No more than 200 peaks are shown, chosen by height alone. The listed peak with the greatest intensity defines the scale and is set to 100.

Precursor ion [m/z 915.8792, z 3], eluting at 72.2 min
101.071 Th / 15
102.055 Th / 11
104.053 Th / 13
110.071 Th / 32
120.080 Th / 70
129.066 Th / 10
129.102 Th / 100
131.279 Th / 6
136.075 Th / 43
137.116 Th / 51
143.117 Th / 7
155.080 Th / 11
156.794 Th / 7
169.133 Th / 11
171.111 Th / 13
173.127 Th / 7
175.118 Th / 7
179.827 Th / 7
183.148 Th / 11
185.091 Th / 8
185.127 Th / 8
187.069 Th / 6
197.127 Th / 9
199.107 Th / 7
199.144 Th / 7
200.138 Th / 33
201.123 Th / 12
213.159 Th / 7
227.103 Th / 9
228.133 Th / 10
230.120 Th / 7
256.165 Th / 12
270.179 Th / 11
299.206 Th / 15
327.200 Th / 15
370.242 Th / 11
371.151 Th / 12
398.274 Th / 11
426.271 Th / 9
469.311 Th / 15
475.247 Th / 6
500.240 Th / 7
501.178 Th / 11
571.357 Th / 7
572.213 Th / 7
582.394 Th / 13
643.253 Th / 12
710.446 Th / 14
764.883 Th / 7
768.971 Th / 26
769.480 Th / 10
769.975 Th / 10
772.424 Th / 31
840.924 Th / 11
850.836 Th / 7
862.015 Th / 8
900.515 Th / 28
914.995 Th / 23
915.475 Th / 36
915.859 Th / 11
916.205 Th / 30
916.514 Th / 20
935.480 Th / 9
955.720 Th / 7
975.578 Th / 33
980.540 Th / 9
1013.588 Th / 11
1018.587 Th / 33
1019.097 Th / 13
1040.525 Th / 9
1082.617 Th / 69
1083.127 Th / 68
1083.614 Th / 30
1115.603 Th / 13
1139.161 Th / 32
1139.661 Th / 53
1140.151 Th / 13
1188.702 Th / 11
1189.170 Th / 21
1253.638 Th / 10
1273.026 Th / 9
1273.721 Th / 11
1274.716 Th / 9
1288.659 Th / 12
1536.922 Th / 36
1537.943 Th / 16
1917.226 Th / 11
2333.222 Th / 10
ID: AKVAVLGASGGIGQPLSLLLKNSPLVSR, 90%
Modified residues: none; Formula: C123H217N35O35; Mass error: -4.3 ppm; Share of listed intensity explained: 37%; Bond coverage: 11 of 27; Protein match: Malate dehydrogenase, mitochondrial (MDH2, P40926); Stretches of unproven order: A1-K2, G7-A8, S9-Q14, P15-L20, N22-S23, P24-S27
Peaks accounted for:
y1	175.12
y5	571.36
y7	772.42
y8	900.52
y14	1536.92
y14 2+	768.97
y20 2+	1018.59
y22 2+	1082.62
y23 2+	1139.16
y24 2+	1188.70
b2	200.14
b3	299.21
b4	370.24
b5	469.31
b6	582.39
b8	710.45
int GGI	228.13
int VAV	270.18
int KVAV	398.27
imm(Q)	101.07
y14 2+ isotope	769.48
y14 2+ 2nd isotope	769.98
y20 2+ isotope	1019.10
y22 2+ isotope	1083.13
y23 2+ isotope	1139.66

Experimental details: The sample analysed here came from Homo sapiens. The study combines limited proteolysis with SILAC to find proteins whose conformation differs between the non-tumorigenic breast epithelial cell line MCF-10A and the breast cancer cell line MCF-7. Lysates from the two labelled cell lines were mixed and digested either with proteinase K then trypsin, or with trypsin alone. MCF-7 versus MCF-7 mixes served as a null control. Conditions of this sample: material: cell lysate; method: SILAC, Q Exactive; silac pair: MCF-10A vs MCF-7. Precursors were fragmented using HCD.